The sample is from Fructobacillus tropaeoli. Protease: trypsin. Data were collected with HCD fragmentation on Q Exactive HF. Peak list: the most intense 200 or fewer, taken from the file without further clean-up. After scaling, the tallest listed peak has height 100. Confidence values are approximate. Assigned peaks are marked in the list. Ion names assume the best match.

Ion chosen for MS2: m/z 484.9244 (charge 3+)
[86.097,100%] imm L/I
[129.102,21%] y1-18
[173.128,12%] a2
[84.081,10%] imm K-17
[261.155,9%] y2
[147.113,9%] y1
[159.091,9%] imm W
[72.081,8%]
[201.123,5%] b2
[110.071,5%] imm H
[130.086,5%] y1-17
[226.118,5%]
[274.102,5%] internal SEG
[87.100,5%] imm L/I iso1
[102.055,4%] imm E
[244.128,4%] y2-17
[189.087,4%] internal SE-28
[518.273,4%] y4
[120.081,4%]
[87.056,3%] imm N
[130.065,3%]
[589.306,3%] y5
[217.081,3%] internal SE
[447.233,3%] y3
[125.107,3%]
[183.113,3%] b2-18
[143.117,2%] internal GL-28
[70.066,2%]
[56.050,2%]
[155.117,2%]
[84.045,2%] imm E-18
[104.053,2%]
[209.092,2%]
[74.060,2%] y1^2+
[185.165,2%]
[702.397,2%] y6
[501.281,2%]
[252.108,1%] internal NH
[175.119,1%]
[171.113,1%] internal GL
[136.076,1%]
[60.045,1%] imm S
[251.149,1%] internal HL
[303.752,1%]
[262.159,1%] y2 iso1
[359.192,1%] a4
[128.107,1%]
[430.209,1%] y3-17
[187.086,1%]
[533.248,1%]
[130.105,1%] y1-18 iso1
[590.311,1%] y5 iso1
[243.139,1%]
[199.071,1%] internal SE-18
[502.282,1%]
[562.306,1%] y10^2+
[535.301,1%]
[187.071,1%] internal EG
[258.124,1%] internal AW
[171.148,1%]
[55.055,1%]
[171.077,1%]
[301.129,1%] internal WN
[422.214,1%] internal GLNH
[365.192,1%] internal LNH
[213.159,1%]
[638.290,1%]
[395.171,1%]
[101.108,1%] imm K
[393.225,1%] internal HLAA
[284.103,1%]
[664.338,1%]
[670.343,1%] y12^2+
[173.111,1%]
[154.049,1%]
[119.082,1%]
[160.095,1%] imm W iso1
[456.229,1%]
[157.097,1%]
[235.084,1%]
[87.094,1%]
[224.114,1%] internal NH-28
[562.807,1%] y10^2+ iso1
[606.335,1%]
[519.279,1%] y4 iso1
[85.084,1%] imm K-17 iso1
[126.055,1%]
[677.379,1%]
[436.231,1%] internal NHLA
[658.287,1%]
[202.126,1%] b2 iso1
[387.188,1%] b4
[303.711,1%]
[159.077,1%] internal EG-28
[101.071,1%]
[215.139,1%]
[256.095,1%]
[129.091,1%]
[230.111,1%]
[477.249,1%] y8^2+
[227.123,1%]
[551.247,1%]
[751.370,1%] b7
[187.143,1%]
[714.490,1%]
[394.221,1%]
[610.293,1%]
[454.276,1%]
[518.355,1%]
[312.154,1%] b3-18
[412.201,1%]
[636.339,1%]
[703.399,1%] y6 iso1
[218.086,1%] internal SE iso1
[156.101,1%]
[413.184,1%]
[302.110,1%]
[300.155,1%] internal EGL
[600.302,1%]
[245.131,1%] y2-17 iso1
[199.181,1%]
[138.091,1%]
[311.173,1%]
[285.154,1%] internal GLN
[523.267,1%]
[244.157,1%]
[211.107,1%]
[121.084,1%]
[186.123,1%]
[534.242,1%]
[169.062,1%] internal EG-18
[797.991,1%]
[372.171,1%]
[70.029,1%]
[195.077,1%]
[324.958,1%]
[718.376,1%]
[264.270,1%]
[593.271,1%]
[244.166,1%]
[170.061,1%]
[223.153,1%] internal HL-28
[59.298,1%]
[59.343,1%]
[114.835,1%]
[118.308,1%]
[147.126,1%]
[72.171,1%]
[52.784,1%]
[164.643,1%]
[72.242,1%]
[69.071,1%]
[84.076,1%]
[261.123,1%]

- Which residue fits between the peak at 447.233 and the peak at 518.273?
  With a residue mass of 71.037, alanine (A) matches the gap of 71.040.

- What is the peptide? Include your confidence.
  1. LSEGLNHLAAWNK (confidence 99%)